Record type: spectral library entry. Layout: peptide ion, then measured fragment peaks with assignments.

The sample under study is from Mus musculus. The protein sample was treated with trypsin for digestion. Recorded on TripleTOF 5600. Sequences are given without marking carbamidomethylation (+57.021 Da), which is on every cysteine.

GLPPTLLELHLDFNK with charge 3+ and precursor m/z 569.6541
[110.070,0.07] imm(H)
[120.081,0.04] imm(F)
[129.100,0.04]
[130.084,0.02] y1-NH3
[143.117,0.13] a2
[147.111,0.02] y1
[157.129,0.02]
[171.113,0.06] b2
[181.099,0.04]
[187.139,0.04]
[195.111,0.03] PP internal
[199.107,0.05] PT internal
[209.089,0.02]
[226.121,0.04]
[227.177,0.02] LL internal
[229.122,0.03]
[244.128,0.02] y2-NH3
[251.150,0.03] LH internal
[261.156,0.03] y2
[263.103,0.02] DF internal
[263.144,0.02]
[268.165,0.03] b3
[294.173,0.02]
[294.190,0.03]
[296.161,0.03] PPT internal
[312.186,0.03]
[316.162,0.02]
[367.232,0.01]
[370.267,0.02]
[380.187,0.02]
[381.253,0.04]
[408.222,0.05] y3
[409.253,0.03]
[451.265,0.04]
[457.270,0.02]
[470.315,0.02]
[480.253,0.03]
[480.612,0.02]
[480.939,0.01]
[485.243,0.02]
[491.227,0.02]
[494.290,0.02]
[498.289,0.01]
[506.220,0.02] y4-NH3
[507.283,0.02]
[523.245,0.03] y4
[524.257,0.03]
[554.318,0.03] PTLLE internal
[606.363,0.02]
[621.366,0.02]
[636.325,0.05] y5
[651.367,0.08] PPTLLE internal
[662.309,0.03]
[662.376,0.02]
[667.414,0.03]
[696.369,0.04]
[704.890,0.01]
[720.422,0.03]
[736.480,0.02]
[756.387,0.02]
[760.440,0.02]
[764.469,0.06]
[768.950,0.07]
[769.396,0.03]
[773.382,0.03]
[773.395,0.04] y6
[774.428,0.02]
[868.465,0.02] y7-H2O
[886.470,0.02] y7
[886.500,0.04]
[935.525,0.04]
[1015.556,0.03]
[1017.551,0.01]
[1032.585,0.02]
[1111.597,0.01] y9-NH3
[1129.602,0.04]
[1129.611,0.08]
[1197.653,0.02]
[1241.696,0.02] y10
[1276.728,0.03]
[1342.745,0.04] y11
[1390.724,0.05]
[1439.786,0.12] y12
[1536.844,1.00] y13
Assignment confidence: secure